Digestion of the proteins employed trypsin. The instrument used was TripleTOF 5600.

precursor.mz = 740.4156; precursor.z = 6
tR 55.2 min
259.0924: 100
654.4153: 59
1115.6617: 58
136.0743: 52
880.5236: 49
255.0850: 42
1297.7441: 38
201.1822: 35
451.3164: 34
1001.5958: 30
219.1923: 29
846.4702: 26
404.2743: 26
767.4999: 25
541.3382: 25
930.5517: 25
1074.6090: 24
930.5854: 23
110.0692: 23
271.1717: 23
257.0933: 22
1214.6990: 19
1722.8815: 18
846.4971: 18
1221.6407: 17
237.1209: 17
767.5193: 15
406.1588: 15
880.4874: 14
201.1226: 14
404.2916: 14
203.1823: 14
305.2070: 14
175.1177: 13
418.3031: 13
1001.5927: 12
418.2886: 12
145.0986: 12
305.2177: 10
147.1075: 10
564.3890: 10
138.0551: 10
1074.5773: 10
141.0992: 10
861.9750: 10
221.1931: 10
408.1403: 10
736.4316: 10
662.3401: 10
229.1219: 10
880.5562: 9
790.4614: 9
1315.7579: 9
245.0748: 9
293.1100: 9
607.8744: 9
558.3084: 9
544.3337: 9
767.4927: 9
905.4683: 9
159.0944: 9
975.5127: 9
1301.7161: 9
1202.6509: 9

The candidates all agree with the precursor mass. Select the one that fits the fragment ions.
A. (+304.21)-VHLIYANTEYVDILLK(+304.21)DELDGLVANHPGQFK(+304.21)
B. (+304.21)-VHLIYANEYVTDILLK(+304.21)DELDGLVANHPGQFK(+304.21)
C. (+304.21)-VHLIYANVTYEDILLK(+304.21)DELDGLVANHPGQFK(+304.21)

Candidate C: (+304.21)-VHLIYANVTYEDILLK(+304.21)DELDGLVANHPGQFK(+304.21). Looking at matched b and y ions, we get 15 for A, 14 for B and 17 for C.

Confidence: 99%
Matched peaks:
110.0692: imm H
136.0743: imm Y
201.1226: int VT
245.0748: int ED
271.1717: b2++
293.1100: int YE
404.2743: b1+
408.1403: int YED
451.3164: y1+
541.3382: b2+
607.8744: b8++
654.4153: b3+
736.4316: y11++
767.4999: b4+
880.5236: y5+
930.5854: b5+
1001.5958: b6+
1115.6617: b7+
1202.6509: y8+
1214.6990: b8+
1297.7441: b9-H2O+
1301.7161: y9+
1315.7579: b9+
1722.8815: b12+